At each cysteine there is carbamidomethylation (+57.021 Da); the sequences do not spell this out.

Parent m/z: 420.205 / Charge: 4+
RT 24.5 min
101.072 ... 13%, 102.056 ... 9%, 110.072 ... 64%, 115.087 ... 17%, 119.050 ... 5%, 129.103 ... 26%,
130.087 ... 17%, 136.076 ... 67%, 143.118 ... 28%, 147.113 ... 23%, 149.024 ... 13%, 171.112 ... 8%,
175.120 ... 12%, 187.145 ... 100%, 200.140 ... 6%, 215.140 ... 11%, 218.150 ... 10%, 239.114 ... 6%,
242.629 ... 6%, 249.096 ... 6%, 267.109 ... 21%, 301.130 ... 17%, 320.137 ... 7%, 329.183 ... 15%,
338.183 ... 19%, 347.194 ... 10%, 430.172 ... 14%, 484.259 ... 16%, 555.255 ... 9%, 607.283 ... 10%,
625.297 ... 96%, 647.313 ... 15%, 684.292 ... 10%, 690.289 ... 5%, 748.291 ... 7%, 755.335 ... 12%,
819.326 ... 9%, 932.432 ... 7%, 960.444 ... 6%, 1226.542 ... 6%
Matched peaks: 102.056: imm. E; 110.072: imm. H; 129.103: y1-18; 130.087: y1-17; 136.076: imm. Y; 143.118: a2; 147.113: y1; 171.112: b2; 200.140: y2-18; 218.150: y2; 242.629: y4(2+); 329.183: y3-18; 347.194: y3; 430.172: int(YHE); 647.313: y5
Plausible peptides:
* VAAM(ox)REDELYHEAK: 0.90
Theoretical neutral mass: 1676.7828 Da
Matched intensity: 42%
Bonds covered: 6 of 13
From protein: Pyridoxal 5'-phosphate synthase subunit PdxS (pdxS, A0A0B7GZH6)
Location: 168-181
Stretches of unproven order: V1-A2, A3-L9

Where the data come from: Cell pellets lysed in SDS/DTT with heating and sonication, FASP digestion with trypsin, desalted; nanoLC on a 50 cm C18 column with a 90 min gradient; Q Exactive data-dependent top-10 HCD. Conditions of this sample: material: cell pellet. Enzyme: trypsin. Which instrument? Q Exactive.